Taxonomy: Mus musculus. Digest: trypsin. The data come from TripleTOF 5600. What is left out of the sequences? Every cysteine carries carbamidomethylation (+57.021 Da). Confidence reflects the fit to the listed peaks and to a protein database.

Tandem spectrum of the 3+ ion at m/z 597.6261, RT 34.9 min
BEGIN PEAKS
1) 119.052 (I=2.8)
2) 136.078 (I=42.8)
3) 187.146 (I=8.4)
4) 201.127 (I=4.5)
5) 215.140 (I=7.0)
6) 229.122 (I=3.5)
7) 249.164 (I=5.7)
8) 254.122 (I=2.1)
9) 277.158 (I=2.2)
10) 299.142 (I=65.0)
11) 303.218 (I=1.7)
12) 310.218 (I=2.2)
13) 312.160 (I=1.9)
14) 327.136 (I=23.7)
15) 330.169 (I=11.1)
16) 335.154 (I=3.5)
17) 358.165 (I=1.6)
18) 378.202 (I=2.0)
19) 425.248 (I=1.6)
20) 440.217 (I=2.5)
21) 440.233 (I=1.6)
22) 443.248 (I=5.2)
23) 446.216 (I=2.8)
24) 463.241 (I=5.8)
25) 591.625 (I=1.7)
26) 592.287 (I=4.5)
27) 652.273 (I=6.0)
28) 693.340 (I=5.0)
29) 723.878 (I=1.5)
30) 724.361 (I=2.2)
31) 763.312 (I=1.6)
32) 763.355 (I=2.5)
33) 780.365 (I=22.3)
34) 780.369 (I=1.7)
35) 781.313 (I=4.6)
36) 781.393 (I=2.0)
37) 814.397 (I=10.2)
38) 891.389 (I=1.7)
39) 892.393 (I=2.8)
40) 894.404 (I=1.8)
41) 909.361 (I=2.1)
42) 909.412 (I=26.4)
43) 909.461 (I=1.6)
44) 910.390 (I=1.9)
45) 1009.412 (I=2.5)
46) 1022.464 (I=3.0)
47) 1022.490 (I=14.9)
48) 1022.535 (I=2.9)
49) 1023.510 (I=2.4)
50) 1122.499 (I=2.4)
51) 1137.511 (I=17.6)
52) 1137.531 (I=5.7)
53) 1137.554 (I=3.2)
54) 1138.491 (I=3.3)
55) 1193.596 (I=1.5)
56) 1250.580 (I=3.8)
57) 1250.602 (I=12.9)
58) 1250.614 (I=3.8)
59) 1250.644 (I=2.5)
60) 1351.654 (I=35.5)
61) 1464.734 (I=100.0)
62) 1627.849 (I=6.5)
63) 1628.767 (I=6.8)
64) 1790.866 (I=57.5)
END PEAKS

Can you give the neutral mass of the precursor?
A neutral mass of 1789.856 Da follows from (m/z − 1.00728) × 3.

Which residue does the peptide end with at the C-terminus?
The residue is lysine (K).

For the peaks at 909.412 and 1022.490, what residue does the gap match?
The difference is 113.078, which corresponds to leucine or isoleucine (L/I), residue mass 113.084.

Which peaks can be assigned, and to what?
303.22 = y2; 463.24 = y3; 592.29 = y4; 693.34 = y5; 780.37 = y6; 909.41 = y7; 1022.49 = y8; 1137.51 = y9; 1250.60 = y10; 1351.65 = y11; 1464.73 = y12; 814.40 = y13^2+; 327.14 = b2; 440.22 = b3; 446.22 = y3-17; 763.36 = y6-17; 891.39 = y7-18; 892.39 = y7-17; 723.88 = y12-18^2+; 724.36 = y12-17^2+; 299.14 = a2; 591.63 = precursor-18^3+; 1790.87 = precursor; 215.14 = int(LT); 378.20 = int(YLT); 443.25 = int(LTLD); 136.08 = imm Y

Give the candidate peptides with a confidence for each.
{"YYLTLDIESTECRK": "high"}

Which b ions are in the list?
b2 and b3.

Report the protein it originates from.
Cystatin E/M (Cst6, Q9D1B1), residues 87 to 100.